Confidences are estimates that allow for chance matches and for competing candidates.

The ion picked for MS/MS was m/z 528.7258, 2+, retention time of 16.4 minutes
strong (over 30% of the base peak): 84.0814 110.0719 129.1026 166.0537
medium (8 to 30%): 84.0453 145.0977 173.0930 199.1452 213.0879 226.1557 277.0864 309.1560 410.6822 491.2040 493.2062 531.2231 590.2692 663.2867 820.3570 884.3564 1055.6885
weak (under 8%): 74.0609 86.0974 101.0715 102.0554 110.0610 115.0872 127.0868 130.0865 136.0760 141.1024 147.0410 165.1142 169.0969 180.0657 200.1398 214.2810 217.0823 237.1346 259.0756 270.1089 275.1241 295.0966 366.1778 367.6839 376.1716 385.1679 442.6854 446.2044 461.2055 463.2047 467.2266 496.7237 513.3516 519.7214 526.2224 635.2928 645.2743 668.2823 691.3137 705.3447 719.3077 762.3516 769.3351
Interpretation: ATDTHHVEM[+15.9949] 99%
PTMs: oxidation on M9; Precursor neutral mass: 1055.437 Da; Order not fixed by the main ion series: none
Ions assigned: imm. T (74.0609); imm. E-H2O (84.0453); imm. E (102.0554); imm. H (110.0719); a2 (145.0977); y1 (166.0537); b2 (173.0930); b3-H2O (270.1089); y2-H2O (277.0864); y2 (295.0966); int. HVE (366.1778); int. THH (376.1716); y6++ (385.1679); y7-CH4SO++ (410.6822); y7++ (442.6854); b8++ (446.2044); y8-CH4SO++ (461.2055); y4-CH4SO (467.2266); int. DTHH (491.2040); y8++ (493.2062); precursor-CH4SO++ (496.7237); precursor-H2O++ (519.7214); b5 (526.2224); y4 (531.2231); a6 (635.2928); b6-H2O (645.2743); b6 (663.2867); y5 (668.2823); b7 (762.3516); y6 (769.3351); y7-CH4SO (820.3570); y7 (884.3564)

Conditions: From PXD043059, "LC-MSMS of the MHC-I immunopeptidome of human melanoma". The analysed material came from Homo sapiens. Experimental condition: extract: MHC class I immunoprecipitated peptides. Keep in mind that nobody digested this sample with a protease before measuring it. Spectrometer: orbitrap.